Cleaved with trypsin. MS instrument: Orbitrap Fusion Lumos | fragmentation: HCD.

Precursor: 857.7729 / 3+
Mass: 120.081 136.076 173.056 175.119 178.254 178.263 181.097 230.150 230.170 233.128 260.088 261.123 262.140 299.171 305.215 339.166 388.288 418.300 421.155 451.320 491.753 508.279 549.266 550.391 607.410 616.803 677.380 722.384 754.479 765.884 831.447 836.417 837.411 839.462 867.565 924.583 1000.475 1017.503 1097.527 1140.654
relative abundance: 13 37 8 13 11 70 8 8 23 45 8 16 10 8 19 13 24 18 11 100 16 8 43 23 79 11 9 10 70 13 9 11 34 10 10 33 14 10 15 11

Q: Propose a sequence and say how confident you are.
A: DGSPYC(+57.02)EK(+304.21)DYQGLFGVK(+304.21) (secure, 99%)

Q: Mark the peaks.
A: 451.320 [y1], 550.391 [y2], 607.410 [y3], 754.479 [y4], 867.565 [y5], 924.583 [y6], 173.056 [b2], 260.088 [b3], 233.128 [int. PY-CO], 261.123 [int. PY], 299.171 [int. QGL], 421.155 [int. PYC(+57.02)], 677.380 [int. EK(+304.21)D], 722.384 [int. C(+57.02)EK(+304.21)], 837.411 [int. C(+57.02)EK(+304.21)D], 839.462 [int. K(+304.21)DYQ], 1097.527 [int. PYC(+57.02)EK(+304.21)D], 120.081 [imm(F)], 136.076 [imm(Y)], 305.215 [whole tag]

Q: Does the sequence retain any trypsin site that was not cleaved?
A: Yes, 1: after K8.

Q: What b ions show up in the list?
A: b2 and b3.

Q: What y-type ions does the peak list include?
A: y1, y2, y3, y4, y5 and y6.

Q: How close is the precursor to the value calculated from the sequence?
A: The calculated m/z comes out at 857.7730, for an error of -0.1 ppm.